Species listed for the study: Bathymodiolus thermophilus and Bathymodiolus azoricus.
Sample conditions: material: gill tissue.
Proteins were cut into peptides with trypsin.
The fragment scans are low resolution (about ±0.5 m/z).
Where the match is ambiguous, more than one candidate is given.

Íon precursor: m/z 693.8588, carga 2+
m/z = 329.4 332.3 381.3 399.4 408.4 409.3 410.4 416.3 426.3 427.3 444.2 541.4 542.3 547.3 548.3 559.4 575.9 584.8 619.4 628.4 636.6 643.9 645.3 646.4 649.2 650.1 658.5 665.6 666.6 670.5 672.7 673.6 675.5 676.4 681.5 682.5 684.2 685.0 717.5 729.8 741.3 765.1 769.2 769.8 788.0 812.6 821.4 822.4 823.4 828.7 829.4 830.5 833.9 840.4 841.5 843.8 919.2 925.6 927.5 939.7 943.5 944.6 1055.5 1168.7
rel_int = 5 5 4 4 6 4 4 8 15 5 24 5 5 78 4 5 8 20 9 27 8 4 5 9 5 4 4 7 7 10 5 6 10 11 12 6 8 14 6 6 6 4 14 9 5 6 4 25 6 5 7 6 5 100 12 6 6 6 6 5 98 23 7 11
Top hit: QESVPEAVSQLSL
ID confidence: 99%
Mods: none
Molecular formula: C59H99N15O23
Calculated monoisotopic mass: 1385.7038 Da
Identified fragments: 332.3 is y_3+; 416.3 is a_4+; 426.3 is b_4-H2O+; 444.2 is b_4+; 541.4 is b_5+; 547.3 is y_5+; 548.3 is y_5+ isotope; 628.4 is y_6-H2O+; 646.4 is y_6+; 670.5 is b_6+; 685.0 is prec-H2O++; 717.5 is y_7+; 741.3 is b_7+; 822.4 is b_8-H2O+; 829.4 is y_8-NH3+; 840.4 is b_8+; 841.5 is b_8+ isotope; 927.5 is b_9+; 943.5 is y_9+; 944.6 is y_9+ isotope; 1055.5 is b_10+; 1168.7 is b_11+